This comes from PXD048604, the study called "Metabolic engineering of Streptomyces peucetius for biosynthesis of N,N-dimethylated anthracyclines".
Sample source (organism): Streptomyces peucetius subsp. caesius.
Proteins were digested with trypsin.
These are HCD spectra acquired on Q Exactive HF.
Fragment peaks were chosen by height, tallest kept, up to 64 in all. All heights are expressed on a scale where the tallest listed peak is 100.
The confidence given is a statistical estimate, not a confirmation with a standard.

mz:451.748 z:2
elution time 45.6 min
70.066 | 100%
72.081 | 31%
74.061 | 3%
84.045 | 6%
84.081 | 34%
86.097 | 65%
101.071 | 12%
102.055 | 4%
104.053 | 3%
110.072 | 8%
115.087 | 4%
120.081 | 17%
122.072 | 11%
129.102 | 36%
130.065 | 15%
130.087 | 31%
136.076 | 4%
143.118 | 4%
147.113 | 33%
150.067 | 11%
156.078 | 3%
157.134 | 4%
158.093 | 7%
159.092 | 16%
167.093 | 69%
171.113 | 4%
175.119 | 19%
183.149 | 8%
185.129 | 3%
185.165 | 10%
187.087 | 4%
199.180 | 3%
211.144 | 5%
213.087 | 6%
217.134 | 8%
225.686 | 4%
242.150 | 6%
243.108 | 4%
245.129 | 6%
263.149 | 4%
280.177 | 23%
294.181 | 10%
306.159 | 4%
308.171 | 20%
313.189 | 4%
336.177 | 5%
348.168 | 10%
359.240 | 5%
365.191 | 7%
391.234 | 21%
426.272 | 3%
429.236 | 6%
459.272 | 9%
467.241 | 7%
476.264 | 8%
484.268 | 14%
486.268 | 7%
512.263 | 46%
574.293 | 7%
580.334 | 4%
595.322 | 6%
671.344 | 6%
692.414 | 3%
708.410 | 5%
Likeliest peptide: [Carbamidomethyl]-HLGFPFK (75%); H[Carbamidomethyl]LGFPFK (15%)
Identified fragments, assuming the first: 70.07: immonium P, 84.08: immonium K-NH3, 86.10: immonium L/I, 110.07: immonium H, 120.08: immonium F, 129.10: y1-H2O, 130.09: y1-NH3, 143.12: LG-CO internal, 147.11: y1, 167.09: a1, 171.11: LG internal, 217.13: FP-CO internal, 245.13: FP internal, 280.18: a2, 294.18: y2, 308.17: b2, 365.19: b3, 391.23: y3, 484.27: a4, 512.26: b4, 595.32: y5, 708.41: y6